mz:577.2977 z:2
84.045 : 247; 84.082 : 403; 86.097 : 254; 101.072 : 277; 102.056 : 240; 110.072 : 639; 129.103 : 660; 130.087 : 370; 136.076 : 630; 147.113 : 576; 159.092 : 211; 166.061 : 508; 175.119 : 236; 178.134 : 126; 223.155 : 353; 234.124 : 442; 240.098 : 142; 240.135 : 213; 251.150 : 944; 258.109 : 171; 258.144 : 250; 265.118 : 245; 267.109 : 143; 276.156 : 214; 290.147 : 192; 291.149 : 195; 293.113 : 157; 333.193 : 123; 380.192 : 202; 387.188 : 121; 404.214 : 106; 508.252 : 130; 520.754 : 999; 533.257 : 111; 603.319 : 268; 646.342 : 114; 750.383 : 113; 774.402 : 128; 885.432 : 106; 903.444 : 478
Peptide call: LHEQLEQEK
Chance of being right: 0.99
Theoretical neutral mass: 1152.5775 Da
Error: +2.9 ppm
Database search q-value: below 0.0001
Stretches of unproven order: none
Fragment ions:
y1	147.113
y2	276.156
y3	404.214
y4	533.257
y5	646.342
y6	774.402
y7	903.444
y8^2	520.754
b2	251.150
b3	380.192
b4	508.252
b6	750.383
y1-H2O	129.103
y1-NH3	130.087
y2-H2O	258.144
y3-NH3	387.188
y7-H2O	885.432
a2	223.155
internal-EQ-H2O	240.098
internal-EQ	258.109
internal-HE	267.109
immonium E-H2O	84.045
immonium K-NH3	84.082
immonium L/I	86.097
immonium Q	101.072
immonium E	102.056
immonium H	110.072

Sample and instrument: Protease used: trypsin. Fragmented by HCD.